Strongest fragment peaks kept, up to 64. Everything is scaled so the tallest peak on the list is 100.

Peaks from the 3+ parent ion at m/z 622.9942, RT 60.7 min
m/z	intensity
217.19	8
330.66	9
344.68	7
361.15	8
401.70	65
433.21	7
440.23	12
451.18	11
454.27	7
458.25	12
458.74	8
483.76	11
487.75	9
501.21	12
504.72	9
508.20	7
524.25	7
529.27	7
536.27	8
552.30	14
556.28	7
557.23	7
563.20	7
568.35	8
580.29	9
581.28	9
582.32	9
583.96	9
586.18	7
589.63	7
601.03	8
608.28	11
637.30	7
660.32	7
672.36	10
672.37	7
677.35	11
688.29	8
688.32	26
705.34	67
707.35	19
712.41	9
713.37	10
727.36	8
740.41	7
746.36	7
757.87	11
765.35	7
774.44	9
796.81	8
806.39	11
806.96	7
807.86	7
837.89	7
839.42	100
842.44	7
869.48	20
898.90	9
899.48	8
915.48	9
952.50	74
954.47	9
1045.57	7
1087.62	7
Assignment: MSKPFNPLLGETYELK
Posterior probability: 0.90
Modifications: none; Formula: C86H135N19O25S; Monoisotopic mass: 1865.9597 Da; Precursor mass error: +0.6 ppm; Share of listed intensity explained: 44%; Neutral mass: 1865.961 Da; Order not shown by the fragments: M1-N6, G10-T12, Y13-K16
Annotated peaks: 401.70 = b7 2+; 451.18 = GETY internal; 458.25 = b8 2+; 552.30 = y4; 688.32 = b6-NH3; 705.34 = b6; 839.42 = y7; 915.48 = b8; 952.50 = y8

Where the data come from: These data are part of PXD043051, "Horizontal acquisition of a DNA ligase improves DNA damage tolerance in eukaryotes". The material is from Adineta vaga. Sample details: material: whole animal soluble protein extract. The proteins had been digested by trypsin. Instrument for these spectra: timsTOF Pro.